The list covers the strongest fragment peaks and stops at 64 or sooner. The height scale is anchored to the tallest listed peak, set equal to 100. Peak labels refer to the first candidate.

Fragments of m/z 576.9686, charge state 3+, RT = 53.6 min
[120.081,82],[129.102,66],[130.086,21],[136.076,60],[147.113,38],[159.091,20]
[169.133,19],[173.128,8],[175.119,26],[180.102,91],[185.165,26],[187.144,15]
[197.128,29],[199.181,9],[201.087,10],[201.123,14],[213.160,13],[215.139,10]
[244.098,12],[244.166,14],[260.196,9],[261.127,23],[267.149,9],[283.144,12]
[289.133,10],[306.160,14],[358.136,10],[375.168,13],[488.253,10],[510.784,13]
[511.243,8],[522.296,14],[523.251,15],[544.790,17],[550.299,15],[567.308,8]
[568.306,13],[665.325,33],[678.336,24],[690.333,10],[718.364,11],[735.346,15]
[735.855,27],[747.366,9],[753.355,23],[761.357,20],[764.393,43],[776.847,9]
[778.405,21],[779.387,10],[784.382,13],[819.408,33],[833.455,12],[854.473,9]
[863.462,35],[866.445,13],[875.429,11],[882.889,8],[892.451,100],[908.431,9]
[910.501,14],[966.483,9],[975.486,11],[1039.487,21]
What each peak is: 120.081 -> imm F; 129.102 -> y1-H2O+; 130.086 -> y1-NH3+; 147.113 -> y1+; 260.196 -> y2+; 267.149 -> a2+; 358.136 -> internal-NQD; 522.296 -> y4+; 747.366 -> y6-NH3+; 753.355 -> b6+; 764.393 -> y6+; 863.462 -> y7+; 866.445 -> b7+
Leading candidate: FFKDNTLVNQDFIK 90%
Elemental formula: C81H121N19O23
Calculated monoisotopic mass: 1727.8883 Da
Precursor error: -2.5 ppm
Bond coverage: 6 of 13
Observed mass: 1727.884 Da
Order not shown by the fragments: F1-T6, N9-Q10, D11-F12

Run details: The biological source of the sample is Maribacter sp. MAR_2009_72. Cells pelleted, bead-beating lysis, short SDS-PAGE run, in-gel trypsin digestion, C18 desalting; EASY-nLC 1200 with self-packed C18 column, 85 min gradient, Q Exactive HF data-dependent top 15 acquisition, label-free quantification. Sample conditions: strain: MAR_2009_72 (DSM 29384); material: cells; medium: HaHa_100V with 0.3 g/L casamino acids; treatment: galactose; dose: 2 g/L; time: harvest at OD600 0.25. Proteins were subjected to digestion with trypsin. Fragment spectra were generated by HCD and measured on Q Exactive HF.